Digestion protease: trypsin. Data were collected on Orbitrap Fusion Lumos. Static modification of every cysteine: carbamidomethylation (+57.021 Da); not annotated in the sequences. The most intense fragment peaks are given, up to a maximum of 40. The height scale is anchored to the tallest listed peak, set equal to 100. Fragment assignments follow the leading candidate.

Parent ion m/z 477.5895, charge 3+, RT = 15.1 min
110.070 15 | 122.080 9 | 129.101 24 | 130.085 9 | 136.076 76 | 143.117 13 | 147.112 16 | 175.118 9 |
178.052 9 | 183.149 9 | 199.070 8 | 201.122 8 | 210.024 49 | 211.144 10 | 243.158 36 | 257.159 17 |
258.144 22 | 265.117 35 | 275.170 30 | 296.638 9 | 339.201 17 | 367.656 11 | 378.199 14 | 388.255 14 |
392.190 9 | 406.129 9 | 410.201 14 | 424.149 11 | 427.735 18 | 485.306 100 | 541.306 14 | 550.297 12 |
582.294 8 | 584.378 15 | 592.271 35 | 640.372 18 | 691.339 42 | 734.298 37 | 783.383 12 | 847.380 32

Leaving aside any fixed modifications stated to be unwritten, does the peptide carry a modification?
Yes, the following: oxidation on M1.

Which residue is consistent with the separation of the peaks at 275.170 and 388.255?
The gap comes to 113.085. The residue that fits is leucine or isoleucine (L/I), residue mass 113.084.

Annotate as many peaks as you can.
485.306 y4; 734.298 b6; 243.158 y4^2; 847.380 b7; 275.170 y2; 129.101 y1-H2O; 258.144 y2-NH3; 339.201 int(PIQ); 257.159 y2-H2O; 147.112 y1; 584.378 y5; 388.255 y3; 783.383 b7-CH4SO; 367.656 b6^2; 406.129 b3; 130.085 y1-NH3

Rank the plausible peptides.
1) M(+15.99)EEKEALVPIQK (prob. 0.99)

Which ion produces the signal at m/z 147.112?
Ion y1 is the peak at m/z 147.112: the last residue (K), charge 1+.

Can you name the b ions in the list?
b3, b6 and b7.

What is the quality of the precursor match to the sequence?
Since the calculated m/z is 477.5902, the error works out to -1.4 ppm.